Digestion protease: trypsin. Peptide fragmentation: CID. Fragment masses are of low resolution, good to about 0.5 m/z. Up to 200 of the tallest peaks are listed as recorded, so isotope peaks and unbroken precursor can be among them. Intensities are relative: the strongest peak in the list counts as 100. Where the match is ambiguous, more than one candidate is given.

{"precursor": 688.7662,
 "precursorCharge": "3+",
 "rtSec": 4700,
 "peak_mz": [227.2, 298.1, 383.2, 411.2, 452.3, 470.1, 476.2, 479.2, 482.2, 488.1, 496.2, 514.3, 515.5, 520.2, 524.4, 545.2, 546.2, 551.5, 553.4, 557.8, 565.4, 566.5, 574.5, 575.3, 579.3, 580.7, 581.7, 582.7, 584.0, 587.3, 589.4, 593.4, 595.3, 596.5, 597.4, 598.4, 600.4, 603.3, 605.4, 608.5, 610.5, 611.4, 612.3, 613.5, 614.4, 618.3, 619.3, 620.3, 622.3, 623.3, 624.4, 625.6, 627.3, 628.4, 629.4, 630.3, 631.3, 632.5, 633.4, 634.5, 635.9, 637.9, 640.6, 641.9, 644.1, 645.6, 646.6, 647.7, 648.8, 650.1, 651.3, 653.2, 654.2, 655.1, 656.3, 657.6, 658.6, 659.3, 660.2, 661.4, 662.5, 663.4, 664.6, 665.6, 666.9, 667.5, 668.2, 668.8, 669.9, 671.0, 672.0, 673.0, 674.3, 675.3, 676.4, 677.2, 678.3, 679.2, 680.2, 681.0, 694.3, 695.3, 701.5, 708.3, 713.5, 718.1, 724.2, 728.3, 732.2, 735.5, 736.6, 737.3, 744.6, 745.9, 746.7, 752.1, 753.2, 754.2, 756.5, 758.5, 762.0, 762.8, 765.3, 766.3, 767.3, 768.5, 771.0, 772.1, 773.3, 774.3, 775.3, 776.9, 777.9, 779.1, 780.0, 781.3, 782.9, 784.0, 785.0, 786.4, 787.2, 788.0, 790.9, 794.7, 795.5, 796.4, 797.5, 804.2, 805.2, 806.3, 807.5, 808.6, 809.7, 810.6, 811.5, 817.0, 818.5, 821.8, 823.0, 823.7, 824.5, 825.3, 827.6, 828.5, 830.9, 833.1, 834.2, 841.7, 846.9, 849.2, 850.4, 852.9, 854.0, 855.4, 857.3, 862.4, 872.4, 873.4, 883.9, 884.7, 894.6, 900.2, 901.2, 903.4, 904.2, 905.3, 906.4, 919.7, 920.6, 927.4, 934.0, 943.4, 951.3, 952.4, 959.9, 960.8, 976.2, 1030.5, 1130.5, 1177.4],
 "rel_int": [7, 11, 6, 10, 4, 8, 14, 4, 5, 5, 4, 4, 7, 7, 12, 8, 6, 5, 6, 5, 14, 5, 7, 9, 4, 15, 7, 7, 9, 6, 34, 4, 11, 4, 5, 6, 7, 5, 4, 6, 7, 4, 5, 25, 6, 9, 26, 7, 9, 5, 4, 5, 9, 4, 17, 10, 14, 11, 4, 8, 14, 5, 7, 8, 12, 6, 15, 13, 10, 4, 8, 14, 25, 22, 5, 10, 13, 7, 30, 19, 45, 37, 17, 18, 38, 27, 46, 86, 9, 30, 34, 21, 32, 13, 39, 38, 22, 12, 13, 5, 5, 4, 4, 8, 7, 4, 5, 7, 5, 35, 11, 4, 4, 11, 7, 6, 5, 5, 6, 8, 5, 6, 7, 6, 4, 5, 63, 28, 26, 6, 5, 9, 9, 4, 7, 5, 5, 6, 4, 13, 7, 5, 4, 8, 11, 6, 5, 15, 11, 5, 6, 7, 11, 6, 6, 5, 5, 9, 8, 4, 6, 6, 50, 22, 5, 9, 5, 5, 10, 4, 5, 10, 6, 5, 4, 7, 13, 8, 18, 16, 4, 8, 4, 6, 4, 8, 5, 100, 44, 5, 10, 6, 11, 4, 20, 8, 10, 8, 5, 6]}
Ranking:
* LLALLALVKPEVWTLKEK, 99%
Modifications: none; Elemental formula: C100H170N22O24; Calculated mass: 2063.2758 Da; Error: +0.5 ppm; Explained intensity: 16%; Cleavages seen: 11 of 17; Neutral mass: 2063.277 Da
Peak assignments: 919.7: y16++ | 771.0: y13++ | 827.6: y14++ | 735.5: y12++ | 959.9: b17++ | 629.4: y10++ | 565.4: y9++ | 524.4: b5+ | 595.3: b6+ | 298.1: b3+ | 976.2: y17++ | 411.2: b4+ | 618.3: y5+ | 227.2: b2+ | 807.5: b8+ | 903.4: y7+ | 596.5: b6+ isotope